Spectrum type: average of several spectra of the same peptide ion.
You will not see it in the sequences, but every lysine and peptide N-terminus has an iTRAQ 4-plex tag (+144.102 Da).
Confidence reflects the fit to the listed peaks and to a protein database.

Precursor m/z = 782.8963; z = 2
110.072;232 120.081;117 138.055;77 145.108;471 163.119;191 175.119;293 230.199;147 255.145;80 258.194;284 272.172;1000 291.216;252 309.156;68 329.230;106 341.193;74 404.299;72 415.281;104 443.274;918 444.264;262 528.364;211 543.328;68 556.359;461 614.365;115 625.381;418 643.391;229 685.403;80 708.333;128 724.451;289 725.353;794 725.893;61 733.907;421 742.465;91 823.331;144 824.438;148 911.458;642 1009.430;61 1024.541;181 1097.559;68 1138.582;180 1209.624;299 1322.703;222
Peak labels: 145.108 is cleaved tag; 175.119 is y1; 230.199 is a1; 255.145 is y2-NH3; 258.194 is b1; 272.172 is y2; 329.230 is b2; 341.193 is y3-H3PO4; 415.281 is a3; 443.274 is b3; 528.364 is a4; 556.359 is b4; 625.381 is b5-H2O; 643.391 is b5; 724.451 is b6-H2O; 725.353 is y7-H3PO4; 733.907 is parent-H3PO4++; 742.465 is b6; 823.331 is y7; 911.458 is y9-H3PO4; 1009.430 is y9; 1024.541 is y10-H3PO4; 1138.582 is y11-H3PO4; 1209.624 is y12-H3PO4
Leading candidate: LANISVPASES(ph)PR - 0.98
Source protein: 182 kDa tankyrase-1-binding protein (Tnks1bp1, P58871); Position in protein: 290-302; Taxon: Mus musculus; Stretches of unproven order: P7-S11

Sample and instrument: Sample from Mus musculus. Tandem mass spectra were obtained by HCD.